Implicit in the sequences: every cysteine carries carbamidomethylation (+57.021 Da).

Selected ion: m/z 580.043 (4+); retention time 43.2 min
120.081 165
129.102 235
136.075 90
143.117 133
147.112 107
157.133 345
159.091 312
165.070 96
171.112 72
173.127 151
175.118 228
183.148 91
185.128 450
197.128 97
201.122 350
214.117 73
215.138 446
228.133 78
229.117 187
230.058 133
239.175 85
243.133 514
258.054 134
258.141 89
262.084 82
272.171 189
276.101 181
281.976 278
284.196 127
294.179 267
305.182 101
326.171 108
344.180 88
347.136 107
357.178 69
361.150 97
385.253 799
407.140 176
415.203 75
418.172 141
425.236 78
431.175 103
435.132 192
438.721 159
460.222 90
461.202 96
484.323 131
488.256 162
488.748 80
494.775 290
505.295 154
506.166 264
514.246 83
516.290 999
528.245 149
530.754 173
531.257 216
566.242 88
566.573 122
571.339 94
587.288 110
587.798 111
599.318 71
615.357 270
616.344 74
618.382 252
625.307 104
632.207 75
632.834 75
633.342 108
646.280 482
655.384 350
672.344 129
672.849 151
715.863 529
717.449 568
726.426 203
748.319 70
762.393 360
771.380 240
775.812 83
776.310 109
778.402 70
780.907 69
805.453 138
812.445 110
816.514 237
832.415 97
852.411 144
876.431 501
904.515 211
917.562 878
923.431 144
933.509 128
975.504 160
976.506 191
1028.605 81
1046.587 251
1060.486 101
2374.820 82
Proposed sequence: M[Oxidation]QAALDLQSGILHAADEKDFK
How sure: near certain, 99%
Mods: oxidation on M1 | Molecular formula: C100H161N27O34S | Calculated mass: 2316.1420 Da | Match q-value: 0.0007 | Species: Caenorhabditis elegans | Neutral mass: 2316.143 Da
Fragment assignments:
- 147.11: y1
- 294.18: y2
- 852.41: y7
- 923.43: y8
- 1060.49: y9
- 530.75: y9 2+
- 587.29: y10 2+
- 672.34: y12 2+
- 715.86: y13 2+
- 276.10: b2
- 347.14: b3
- 418.17: b4
- 531.26: b5
- 646.28: b6
- 129.10: y1-H2O
- 771.38: y14-NH3 2+
- 120.08: immonium F
- 672.85: y12 2+ isotope

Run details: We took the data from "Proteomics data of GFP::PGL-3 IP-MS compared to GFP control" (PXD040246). The sample derives from Caenorhabditis elegans. Experimental condition: material: embryos; treatment: heat stress (26 °C); extract: GFP-Trap immunoprecipitation. Proteolysis was carried out with trypsin. Mass spectrometer: Orbitrap Exploris 480. Fragmentation method: HCD.